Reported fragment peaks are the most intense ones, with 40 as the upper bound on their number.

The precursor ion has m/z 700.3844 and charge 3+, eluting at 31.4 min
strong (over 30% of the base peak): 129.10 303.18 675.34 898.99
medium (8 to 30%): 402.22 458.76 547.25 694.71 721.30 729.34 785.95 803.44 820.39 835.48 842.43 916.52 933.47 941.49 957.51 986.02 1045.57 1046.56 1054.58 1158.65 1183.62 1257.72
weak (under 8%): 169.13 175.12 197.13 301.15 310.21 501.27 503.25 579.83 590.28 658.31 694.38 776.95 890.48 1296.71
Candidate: KGDEVEAIVLEIKKEDQR (prob. 0.99)
Modifications: none
Elemental formula: C90H155N25O32
Error: +2.1 ppm
Intensity explained: 81%
Cleavages seen: 16 of 17
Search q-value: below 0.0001
From protein: 30S ribosomal protein S1 (Amuc_0247, B2UME1)
Residues: 405-422
Organism: Akkermansia muciniphila
Order not fixed by the main ion series: E15-D16
Identified fragments:
m/z 175.12: y_1
m/z 301.15: b_3
m/z 303.18: y_2
m/z 402.22: y_6(2+)
m/z 458.76: y_7(2+)
m/z 501.27: KKED internal
m/z 547.25: y_4
m/z 579.83: y_9(2+)
m/z 658.31: b_6
m/z 675.34: y_5
m/z 694.38: parent-H2O(3+)
m/z 694.71: parent-NH3(3+)
m/z 729.34: b_7
m/z 776.95: b_14(2+)
m/z 785.95: y_13(2+)
m/z 803.44: y_6
m/z 835.48: y_14(2+)
m/z 842.43: b_8
m/z 890.48: b_16-NH3(2+)
m/z 898.99: b_16(2+)
m/z 916.52: y_7
m/z 941.49: b_9
m/z 957.51: y_16(2+)
m/z 986.02: y_17(2+)
m/z 1045.57: y_8
m/z 1046.56: y_8 isotope
m/z 1054.58: b_10
m/z 1158.65: y_9
m/z 1183.62: b_11
m/z 1257.72: y_10
m/z 1296.71: b_12

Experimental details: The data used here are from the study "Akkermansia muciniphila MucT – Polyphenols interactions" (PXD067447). Sample origin: Akkermansia muciniphila ATCC BAA-835. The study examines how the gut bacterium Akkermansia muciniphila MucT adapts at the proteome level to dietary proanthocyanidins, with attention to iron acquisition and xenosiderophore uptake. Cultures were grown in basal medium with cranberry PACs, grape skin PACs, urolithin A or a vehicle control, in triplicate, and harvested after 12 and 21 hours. Conditions of this sample: strain: MucT (ATCC BAA-835); material: cells; medium: basal medium; treatment: vehicle control; time: 12 h. Proteins were proteolysed with trypsin. Instrument = Orbitrap Exploris 480; fragmentation = HCD.